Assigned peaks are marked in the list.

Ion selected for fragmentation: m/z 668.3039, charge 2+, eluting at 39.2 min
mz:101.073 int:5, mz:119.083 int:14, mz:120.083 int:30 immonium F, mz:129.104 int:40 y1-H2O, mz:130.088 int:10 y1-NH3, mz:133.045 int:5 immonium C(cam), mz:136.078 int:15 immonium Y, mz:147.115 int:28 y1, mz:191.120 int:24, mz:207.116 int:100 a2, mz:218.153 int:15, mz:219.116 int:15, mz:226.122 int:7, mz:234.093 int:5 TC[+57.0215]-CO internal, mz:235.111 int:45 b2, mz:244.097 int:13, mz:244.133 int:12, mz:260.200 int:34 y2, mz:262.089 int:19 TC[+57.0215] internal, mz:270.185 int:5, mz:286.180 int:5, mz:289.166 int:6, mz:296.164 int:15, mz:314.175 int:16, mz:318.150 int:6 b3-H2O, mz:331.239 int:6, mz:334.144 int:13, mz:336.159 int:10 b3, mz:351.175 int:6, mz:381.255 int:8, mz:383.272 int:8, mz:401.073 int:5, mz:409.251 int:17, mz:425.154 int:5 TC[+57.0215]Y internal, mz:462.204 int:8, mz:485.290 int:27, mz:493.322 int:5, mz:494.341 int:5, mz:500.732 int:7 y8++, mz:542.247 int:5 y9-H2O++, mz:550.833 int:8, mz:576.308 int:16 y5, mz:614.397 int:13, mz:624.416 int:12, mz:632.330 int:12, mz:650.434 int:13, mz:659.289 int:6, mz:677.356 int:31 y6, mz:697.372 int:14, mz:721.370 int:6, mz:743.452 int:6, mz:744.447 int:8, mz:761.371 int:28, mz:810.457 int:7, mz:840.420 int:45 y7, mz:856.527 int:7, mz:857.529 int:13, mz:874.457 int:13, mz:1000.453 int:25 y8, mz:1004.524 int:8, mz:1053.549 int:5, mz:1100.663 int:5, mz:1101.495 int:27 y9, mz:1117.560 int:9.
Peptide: SFTC[+57.0215]YTSNDLK
Conf.: 0.90
Could also be: none found
Modified residues: carbamidomethylation on C4
Molecular formula: C57H86N14O21S
Mass error: +9.0 ppm
Explained intensity: 53%
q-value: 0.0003
From protein: Ribosome biogenesis GTPase YqeH (yqeH, A0AAW9JXT8)
Location: 285-295
Organism: Carnobacterium maltaromaticum
Observed mass: 1334.593 Da
Residues the ladder does not order: S1-F2, S7-D9
Likely co-fragmented peptide: AFDQIEM[+15.9949]PVNR, 2+, precursor 668.33. Ions: b2 (219.116), y2 (289.166), b3 (334.144), b4 (462.204), y4 (485.290), y5 (632.330), y6 (761.371), y7 (874.457)

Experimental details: Conditions of this sample: material: bacterial cells; medium: meat simulation medium; time: exponential growth phase. Cleaved with trypsin. Which instrument and fragmentation? Q Exactive HF-X and HCD.